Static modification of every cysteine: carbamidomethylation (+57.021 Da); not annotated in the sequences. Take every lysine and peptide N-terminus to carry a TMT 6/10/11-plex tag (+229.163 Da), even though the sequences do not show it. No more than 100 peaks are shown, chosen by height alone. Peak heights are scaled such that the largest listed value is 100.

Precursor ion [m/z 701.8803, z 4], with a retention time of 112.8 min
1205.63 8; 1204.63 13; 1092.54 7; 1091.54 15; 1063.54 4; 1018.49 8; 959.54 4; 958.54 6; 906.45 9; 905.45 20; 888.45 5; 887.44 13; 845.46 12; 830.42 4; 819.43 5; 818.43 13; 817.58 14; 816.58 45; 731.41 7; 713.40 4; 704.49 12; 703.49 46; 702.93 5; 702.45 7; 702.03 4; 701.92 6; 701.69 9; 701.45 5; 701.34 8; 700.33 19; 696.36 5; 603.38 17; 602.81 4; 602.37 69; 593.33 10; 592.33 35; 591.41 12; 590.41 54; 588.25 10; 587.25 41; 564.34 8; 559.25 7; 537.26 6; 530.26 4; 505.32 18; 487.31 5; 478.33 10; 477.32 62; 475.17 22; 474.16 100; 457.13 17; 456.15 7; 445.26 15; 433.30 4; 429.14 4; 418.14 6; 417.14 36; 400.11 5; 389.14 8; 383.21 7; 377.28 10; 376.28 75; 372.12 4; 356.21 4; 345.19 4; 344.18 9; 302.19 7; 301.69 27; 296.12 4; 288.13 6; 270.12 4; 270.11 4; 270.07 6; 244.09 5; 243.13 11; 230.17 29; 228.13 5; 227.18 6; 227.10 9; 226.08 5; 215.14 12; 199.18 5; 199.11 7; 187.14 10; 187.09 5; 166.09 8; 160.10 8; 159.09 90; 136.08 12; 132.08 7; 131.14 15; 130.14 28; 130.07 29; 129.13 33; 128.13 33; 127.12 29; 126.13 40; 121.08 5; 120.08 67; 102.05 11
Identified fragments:
376.28,y1
505.32,y2
602.37,y3
301.69,y3++
731.41,y4
845.46,y5
958.54,y6
445.26,b2
592.33,b3
818.43,b5
905.45,b6
1091.54,b7
1204.63,b8
487.31,y2-H2O
713.40,y4-H2O
887.44,b6-H2O
564.34,a3
1063.54,a7
187.14,int(TI-CO)
199.11,int(PE-CO)
199.18,int(IL-CO)
215.14,int(TI)
226.08,int(NE-H2O)
227.10,int(PE)
227.18,int(IL)
228.13,int(LN)
243.13,int(IE)
244.09,int(NE)
270.12,int(WT-H2O)
288.13,int(WT)
344.18,int(TIE)
530.26,int(WTIE)
102.05,E immonium
120.08,F immonium
159.09,W immonium
230.17,tag ion
126.13,tag reporter
127.12,tag reporter
128.13,tag reporter
129.13,tag reporter
130.14,tag reporter
131.14,tag reporter
121.08,F immonium isotope
160.10,W immonium isotope
302.19,y3++ isotope
377.28,y1 isotope
593.33,b3 isotope
603.38,y3 isotope
819.43,b5 isotope
888.45,b6-H2O isotope
906.45,b6 isotope
959.54,y6 isotope
1092.54,b7 isotope
1205.63,b8 isotope
Rank 1: SQFPESWLWTIEILNEPEK [0.99]
PTMs: only the fixed ones
Molecular formula: C126[13C]8H200N26[15N]2O37
Precursor mass error: +2.9 ppm
Bond coverage: 12 of 18
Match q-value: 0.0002
Protein: Complement C3 (C3, A0A8C0NYP3)
Taxon: Canis lupus
Stretches of unproven order: S1-Q2, P4-E5, W9-I13

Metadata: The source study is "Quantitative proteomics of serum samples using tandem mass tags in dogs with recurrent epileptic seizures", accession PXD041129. The biological material was derived from Canis lupus. Sample details: material: serum. Digestion protease: trypsin. Spectra from Q Exactive.